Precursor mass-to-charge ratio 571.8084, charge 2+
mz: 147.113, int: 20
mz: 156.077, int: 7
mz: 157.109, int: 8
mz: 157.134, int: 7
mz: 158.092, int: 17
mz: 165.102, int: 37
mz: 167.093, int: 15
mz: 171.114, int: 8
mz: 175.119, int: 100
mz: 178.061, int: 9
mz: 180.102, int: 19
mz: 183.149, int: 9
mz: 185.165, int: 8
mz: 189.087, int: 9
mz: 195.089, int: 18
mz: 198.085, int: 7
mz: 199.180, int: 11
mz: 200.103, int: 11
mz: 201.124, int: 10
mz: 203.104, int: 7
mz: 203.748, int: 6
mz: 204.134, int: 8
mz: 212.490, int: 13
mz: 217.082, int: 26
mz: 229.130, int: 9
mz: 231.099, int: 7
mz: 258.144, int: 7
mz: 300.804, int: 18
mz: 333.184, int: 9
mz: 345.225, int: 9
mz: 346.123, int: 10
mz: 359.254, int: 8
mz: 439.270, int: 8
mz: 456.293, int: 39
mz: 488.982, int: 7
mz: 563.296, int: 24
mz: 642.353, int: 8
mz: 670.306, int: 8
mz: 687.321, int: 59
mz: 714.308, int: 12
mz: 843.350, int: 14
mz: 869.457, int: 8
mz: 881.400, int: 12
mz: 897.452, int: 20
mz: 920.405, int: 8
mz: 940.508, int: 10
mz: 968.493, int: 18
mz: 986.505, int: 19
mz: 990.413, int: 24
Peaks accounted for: 157.109 = y1-H2O, 158.092 = y1-NH3, 171.114 = int. LG, 175.119 = y1, 229.130 = y2-NH3, 456.293 = y4, 563.296 = precursor-NH3++, 642.353 = y6, 687.321 = b6, 869.457 = a8, 897.452 = b8, 968.493 = b9, 986.505 = y9
Potential peptides: {"RAC(cam)LGEPLAR": 0.99}
Modified residues: carbamidomethylation on C3
Matched intensity: 44%
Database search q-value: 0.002
Order taken from the database: A2-L4, G5-E6, P7-L8

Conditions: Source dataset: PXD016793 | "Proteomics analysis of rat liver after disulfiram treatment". This one is from Rattus norvegicus. The sample: strain: Sprague-Dawley; material: liver; treatment: none (standard diet alone); dose: 0 mg/kg body weight; medium: standard diet; time: 12 weeks. The peptides come from proteins digested with trypsin. These are HCD spectra acquired on Q Exactive.